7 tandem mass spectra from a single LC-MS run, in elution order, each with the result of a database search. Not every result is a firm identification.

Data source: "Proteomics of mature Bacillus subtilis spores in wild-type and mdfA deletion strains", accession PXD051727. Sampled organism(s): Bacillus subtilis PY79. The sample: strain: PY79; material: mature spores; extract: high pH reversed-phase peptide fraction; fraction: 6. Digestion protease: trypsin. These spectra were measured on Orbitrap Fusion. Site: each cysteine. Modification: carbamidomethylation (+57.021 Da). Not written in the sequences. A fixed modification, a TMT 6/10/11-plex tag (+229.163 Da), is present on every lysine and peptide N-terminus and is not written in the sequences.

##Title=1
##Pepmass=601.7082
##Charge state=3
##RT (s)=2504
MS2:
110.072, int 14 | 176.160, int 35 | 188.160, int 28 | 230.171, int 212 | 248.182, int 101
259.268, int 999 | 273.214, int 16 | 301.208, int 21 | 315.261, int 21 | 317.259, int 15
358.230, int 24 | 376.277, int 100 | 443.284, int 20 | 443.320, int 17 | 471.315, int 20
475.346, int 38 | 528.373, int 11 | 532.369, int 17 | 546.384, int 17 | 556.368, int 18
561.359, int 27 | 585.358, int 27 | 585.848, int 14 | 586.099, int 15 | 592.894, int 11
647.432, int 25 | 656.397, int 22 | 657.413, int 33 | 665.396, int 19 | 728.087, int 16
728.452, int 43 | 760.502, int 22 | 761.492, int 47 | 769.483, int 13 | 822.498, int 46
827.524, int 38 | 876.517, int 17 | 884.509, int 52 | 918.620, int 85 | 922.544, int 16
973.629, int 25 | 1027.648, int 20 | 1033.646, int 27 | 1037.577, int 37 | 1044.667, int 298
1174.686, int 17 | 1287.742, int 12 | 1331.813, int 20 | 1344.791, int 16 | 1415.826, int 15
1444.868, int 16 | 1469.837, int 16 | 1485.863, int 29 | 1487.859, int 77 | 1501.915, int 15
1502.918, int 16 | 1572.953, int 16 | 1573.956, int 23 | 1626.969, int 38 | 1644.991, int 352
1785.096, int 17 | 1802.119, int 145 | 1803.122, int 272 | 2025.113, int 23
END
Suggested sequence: AGINAIDKGQK via the M+1 peak (confidence 90%)
Annotated peaks:
- p M+1, 1803.12
- intact tag, 230.17
- p, 1802.12
- y1, 376.28
- y4, 918.62
- b7, 884.51
- b4, 585.36
- y5, 1033.65
- y3, 561.36
- b2, 358.23
- b5, 656.40
- b1, 301.21
- b3, 471.32
- y8, 1331.81
- a3, 443.32
- a1, 273.21
- y10 M+1, 1502.92
- y10, 1501.92
- b6, 769.48

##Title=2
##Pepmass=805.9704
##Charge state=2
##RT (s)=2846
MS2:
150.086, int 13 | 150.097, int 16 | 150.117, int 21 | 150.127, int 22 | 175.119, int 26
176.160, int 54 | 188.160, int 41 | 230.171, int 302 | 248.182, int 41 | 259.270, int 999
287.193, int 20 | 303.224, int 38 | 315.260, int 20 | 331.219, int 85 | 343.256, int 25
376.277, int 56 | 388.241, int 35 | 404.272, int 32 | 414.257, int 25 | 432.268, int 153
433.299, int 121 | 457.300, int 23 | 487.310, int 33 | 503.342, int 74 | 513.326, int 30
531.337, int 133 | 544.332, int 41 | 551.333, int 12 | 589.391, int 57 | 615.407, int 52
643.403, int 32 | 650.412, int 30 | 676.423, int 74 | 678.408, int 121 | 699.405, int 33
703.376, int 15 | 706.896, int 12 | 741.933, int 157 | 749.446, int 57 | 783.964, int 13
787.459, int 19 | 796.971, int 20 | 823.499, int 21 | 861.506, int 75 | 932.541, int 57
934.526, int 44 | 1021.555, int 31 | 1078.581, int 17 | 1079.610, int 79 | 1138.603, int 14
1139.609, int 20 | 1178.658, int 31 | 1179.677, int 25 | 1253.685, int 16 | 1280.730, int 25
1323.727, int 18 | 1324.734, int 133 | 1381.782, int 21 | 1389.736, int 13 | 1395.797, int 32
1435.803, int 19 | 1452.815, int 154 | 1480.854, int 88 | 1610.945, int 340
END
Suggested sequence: TTVFAGQSGVGK via the M+1 peak (confidence 99%)
Annotated peaks:
- intact tag, 230.17
- b2, 432.27
- b3, 531.34
- b4, 678.41
- y2, 433.30
- b1, 331.22
- y9, 1079.61
- y7, 861.51
- a3, 503.34
- y5, 676.42
- y8, 932.54
- b5, 749.45
- y4, 589.39
- y1, 376.28
- b7, 934.53
- a1, 303.22
- a2, 404.27
- b8, 1021.56
- a4, 650.41
- b3-H2O, 513.33
- b2-H2O, 414.26
- y6-NH3, 787.46
- b9, 1078.58

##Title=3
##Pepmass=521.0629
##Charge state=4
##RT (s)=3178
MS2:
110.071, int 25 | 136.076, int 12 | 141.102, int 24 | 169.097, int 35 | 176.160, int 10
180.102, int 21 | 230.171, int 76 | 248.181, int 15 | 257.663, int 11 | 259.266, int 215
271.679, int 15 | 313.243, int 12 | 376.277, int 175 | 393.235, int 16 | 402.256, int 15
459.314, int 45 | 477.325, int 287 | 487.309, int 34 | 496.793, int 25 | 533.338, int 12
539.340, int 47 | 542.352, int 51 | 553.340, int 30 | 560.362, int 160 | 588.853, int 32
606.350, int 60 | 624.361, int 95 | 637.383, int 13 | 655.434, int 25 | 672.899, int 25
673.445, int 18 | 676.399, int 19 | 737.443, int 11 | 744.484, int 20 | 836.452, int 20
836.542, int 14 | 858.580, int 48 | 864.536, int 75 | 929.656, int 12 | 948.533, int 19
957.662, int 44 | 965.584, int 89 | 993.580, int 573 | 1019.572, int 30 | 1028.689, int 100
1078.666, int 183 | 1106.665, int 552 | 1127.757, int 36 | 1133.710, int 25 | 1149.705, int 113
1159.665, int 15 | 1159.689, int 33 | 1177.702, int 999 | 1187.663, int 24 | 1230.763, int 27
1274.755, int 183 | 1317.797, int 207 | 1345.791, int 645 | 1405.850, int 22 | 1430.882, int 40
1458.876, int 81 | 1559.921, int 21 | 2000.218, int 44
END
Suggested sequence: KSLAVAVYN[Deamidated]HYK (confidence 85%)
Annotated peaks:
- y1, 376.28
- b6, 1028.69
- intact tag, 230.17
- b4, 858.58
- y2, 539.34
- b7, 1127.76
- imm H, 110.07
- b9, 1405.85
- y3, 676.40
- imm Y, 136.08

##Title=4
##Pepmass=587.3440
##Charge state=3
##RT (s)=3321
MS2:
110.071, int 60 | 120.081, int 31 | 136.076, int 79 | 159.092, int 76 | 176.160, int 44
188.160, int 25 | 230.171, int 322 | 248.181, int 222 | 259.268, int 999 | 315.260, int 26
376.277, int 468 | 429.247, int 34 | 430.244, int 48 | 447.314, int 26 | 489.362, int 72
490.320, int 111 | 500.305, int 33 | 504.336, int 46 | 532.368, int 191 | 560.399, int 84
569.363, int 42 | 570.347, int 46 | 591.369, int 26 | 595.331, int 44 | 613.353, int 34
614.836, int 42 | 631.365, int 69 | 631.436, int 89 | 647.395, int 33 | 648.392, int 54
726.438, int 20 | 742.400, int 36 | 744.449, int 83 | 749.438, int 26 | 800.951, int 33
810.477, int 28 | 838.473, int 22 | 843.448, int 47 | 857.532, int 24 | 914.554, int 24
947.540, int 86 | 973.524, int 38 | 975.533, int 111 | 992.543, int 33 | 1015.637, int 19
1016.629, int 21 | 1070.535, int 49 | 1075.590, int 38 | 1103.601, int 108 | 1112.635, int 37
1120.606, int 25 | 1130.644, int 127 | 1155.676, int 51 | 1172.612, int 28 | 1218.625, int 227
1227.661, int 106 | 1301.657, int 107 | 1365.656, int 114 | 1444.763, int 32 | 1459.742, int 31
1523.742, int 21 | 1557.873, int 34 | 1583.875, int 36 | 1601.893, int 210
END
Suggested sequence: TYTFTIRDGVK via the M+1 peak (confidence 99%)
Annotated peaks:
- y1, 376.28
- intact tag, 230.17
- y3, 532.37
- b8, 1227.66
- imm Y, 136.08
- b5, 843.45
- b3, 595.33
- b7, 1112.64
- b4, 742.40
- y4, 647.40
- imm F, 120.08

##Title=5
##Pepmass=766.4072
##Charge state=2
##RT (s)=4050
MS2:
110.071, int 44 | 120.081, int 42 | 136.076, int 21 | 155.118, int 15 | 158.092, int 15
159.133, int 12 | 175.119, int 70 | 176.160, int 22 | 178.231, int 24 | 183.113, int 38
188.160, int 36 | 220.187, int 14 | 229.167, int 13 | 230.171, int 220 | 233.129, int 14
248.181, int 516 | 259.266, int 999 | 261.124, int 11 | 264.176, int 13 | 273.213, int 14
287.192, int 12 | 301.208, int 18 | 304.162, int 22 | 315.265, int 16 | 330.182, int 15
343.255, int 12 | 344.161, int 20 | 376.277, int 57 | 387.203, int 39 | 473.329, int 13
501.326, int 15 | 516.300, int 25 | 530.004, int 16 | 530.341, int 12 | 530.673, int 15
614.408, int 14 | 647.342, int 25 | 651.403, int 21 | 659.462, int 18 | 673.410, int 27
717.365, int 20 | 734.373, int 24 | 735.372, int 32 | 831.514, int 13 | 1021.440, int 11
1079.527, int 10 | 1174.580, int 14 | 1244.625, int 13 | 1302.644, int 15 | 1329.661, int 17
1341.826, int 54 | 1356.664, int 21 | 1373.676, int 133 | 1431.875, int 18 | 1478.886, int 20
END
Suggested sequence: GAGTMSPYTFLR via the M+2 peak (confidence 75%)
Annotated peaks:
- intact tag, 230.17
- y1, 175.12
- imm F, 120.08
- b6 M+1, 735.37
- b4, 516.30
- b5, 647.34
- b6, 734.37
- imm Y, 136.08
- y1-NH3, 158.09
- b1, 287.19

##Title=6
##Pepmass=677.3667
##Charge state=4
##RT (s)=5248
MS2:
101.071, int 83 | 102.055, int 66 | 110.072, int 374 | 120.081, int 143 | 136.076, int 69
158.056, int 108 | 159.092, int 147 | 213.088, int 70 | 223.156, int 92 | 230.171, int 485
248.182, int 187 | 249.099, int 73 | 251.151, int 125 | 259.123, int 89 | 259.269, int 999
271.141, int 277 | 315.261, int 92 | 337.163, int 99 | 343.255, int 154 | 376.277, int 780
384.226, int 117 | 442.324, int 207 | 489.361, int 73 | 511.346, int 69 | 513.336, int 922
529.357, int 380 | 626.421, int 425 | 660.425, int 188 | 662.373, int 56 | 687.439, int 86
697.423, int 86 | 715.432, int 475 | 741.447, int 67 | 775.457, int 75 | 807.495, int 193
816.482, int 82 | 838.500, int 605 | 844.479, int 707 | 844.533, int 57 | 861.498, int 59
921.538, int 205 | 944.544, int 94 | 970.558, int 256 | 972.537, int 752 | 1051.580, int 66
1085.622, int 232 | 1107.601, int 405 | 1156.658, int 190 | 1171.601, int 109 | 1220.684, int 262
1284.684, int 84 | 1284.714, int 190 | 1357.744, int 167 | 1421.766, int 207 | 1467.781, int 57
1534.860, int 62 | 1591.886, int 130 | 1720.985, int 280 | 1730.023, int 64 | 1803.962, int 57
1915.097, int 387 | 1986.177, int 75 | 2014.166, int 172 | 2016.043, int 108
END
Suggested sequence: IVSWEQIAQHLGEM[Oxidation]PDLHK via the M+1 peak (confidence 99%)
Annotated peaks:
- y2, 513.34
- y1, 376.28
- b6, 972.54
- b5, 844.48
- y5, 838.50
- intact tag, 230.17
- b4, 715.43
- y3, 626.42
- y8-CH4SO, 1107.60
- b3, 529.36
- imm H, 110.07
- y9-CH4SO, 1220.68
- b7, 1085.62
- b2, 442.32
- b10, 1421.77
- y6-CH4SO, 921.54
- b8, 1156.66
- b9, 1284.71
- y10-CH4SO, 1357.74
- b1, 343.26
- imm W, 159.09
- b12, 1591.89
- int HL, 251.15
- y8, 1171.60
- b16-CH4SO, 2016.04
- int AQH, 337.16
- a6, 944.54
- int HL-CO, 223.16
- a1, 315.26
- a4, 687.44
- b4-H2O, 697.42
- y9, 1284.68
- imm Q, 101.07
- a5, 816.48
- int PD, 213.09
- b3-H2O, 511.35
- y4, 741.45
- imm E, 102.06
- b11, 1534.86
- b14-CH4SO, 1803.96

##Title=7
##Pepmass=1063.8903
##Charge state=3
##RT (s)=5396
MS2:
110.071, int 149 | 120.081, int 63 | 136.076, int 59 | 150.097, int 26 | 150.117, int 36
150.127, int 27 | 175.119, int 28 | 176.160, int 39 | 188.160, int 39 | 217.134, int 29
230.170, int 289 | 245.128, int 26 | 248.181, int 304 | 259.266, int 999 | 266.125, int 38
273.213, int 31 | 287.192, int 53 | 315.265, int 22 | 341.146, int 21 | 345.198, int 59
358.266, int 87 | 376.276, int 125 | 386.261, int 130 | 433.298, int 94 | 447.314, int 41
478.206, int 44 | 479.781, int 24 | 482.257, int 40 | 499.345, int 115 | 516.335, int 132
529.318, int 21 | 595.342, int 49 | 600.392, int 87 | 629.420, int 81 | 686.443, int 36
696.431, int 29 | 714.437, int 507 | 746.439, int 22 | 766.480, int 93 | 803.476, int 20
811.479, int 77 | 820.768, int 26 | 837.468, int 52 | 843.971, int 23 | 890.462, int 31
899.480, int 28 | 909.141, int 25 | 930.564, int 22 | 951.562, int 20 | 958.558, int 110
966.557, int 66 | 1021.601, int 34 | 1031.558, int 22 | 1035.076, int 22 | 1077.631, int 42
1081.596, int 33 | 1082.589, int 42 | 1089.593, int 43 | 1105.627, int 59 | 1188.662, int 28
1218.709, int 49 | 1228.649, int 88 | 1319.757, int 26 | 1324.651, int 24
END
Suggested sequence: GVITNPFFLTPDHQ[Deamidated]VFDAEHLM[Oxidation]GK via the M+1 peak (confidence 65%) / GVITNPFFLTPDHQVFDAEHLM[Oxidation]GK via the M+2 peak (confidence 25%)
Either deamidation, or the instrument picked a heavier isotope.
Annotated peaks, assuming the first:
- b5, 714.44
- intact tag, 230.17
- imm H, 110.07
- y3-CH4SO, 516.34
- b2, 386.26
- y1, 376.28
- b3, 499.35
- b7, 958.56
- y2, 433.30
- y5-CH4SO, 766.48
- y9-CH4SO, 1228.65
- a2, 358.27
- b4, 600.39
- y4-CH4SO, 629.42
- y7-CH4SO, 966.56
- imm F, 120.08
- b8, 1105.63
- b1, 287.19
- b9, 1218.71
- a8, 1077.63
- a5, 686.44
- b14-H2O++, 890.46
- b5-H2O, 696.43
- b14++, 899.48
- b10, 1319.76
- a7, 930.56